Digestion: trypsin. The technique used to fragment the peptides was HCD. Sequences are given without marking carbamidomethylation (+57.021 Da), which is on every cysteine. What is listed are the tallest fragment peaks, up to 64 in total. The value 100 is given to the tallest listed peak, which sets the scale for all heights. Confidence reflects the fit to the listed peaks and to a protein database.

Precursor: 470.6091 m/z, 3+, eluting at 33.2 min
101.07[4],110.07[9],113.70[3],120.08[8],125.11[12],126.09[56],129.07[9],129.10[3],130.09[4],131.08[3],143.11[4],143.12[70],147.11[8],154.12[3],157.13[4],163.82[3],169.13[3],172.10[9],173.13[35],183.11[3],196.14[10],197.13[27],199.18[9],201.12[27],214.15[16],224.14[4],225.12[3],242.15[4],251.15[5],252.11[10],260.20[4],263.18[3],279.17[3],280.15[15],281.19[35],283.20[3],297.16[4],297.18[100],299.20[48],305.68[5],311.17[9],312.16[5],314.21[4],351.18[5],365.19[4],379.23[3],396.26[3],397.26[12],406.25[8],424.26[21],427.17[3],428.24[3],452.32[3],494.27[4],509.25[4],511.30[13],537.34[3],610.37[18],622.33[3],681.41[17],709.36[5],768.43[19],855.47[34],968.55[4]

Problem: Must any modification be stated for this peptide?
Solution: No, there is none to report.

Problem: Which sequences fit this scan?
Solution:
  QISLLSSAVNHLK (almost certain)

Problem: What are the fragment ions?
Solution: a1 101.07 | imm(H) 110.07 | y1-H2O 129.10 | y1-NH3 130.09 | y1 147.11 | a2 214.15 | b2-H2O 224.14 | b2-NH3 225.12 | b2 242.15 | y2 260.20 | y5 2+ 305.68 | b3-H2O 311.17 | b3-NH3 312.16 | internal ISL 314.21 | internal VNH 351.18 | internal NHL 365.19 | y3 397.26 | b4-H2O 424.26 | y8 2+ 428.24 | y4-NH3 494.27 | y4 511.30 | b5-H2O 537.34 | y5 610.37 | y6 681.41 | y7 768.43 | y8 855.47 | y9 968.55